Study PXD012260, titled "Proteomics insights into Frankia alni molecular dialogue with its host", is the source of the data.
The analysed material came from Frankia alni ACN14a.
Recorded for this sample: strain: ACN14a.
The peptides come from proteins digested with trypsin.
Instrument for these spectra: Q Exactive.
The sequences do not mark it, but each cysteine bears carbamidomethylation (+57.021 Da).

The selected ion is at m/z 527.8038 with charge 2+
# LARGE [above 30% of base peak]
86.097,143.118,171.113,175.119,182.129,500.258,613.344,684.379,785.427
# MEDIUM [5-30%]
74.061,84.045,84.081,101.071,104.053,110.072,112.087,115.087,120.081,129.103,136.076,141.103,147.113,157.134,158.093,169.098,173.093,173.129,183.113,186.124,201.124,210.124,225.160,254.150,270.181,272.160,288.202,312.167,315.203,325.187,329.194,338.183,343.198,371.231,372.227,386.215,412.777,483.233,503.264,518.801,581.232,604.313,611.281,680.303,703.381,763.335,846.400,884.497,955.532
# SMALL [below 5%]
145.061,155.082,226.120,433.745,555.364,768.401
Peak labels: y1 at 175.12, y3 at 329.19, y4 at 386.22, y5 at 500.26, y6 at 613.34, y7 at 684.38, y8 at 785.43, y9 at 884.50, y10 at 955.53, b2 at 171.11, b3 at 270.18, b4 at 371.23, y1-NH3 at 158.09, y3-NH3 at 312.17, y5-NH3 at 483.23, y8-NH3 at 768.40, y9-H2O 2+ at 433.75, a2 at 143.12, precursor-H2O 2+ at 518.80, int. GP at 155.08, int. TA at 173.09, int. VT-CO at 173.13, int. VT-H2O at 183.11, int. VT at 201.12, int. AVT-H2O at 254.15, int. AVT at 272.16, int. AVTA at 343.20, Imm-T at 74.06, Imm-L/I at 86.10, Imm-R-NH3 at 112.09
Putative IDs:
#1 VAVTALNGPGR	very strong, 99%
Precursor mass error: -0.0 ppm
Bonds covered: 9 of 10
From protein: PPM-type phosphatase domain-containing protein (FRAAL3896, Q0RIX6)
Precursor neutral mass: 1053.593 Da
Order not fixed by the main ion series: P9-G10
Probably mixed in: EAHGGEVTVVTMGPAK, 3+, precursor 528.27. Ions: y1 at 147.11, y3 at 315.20, y4 at 372.23, y5 at 503.26, b6 at 581.23, y6 at 604.31, b7 at 680.30, y7 at 703.38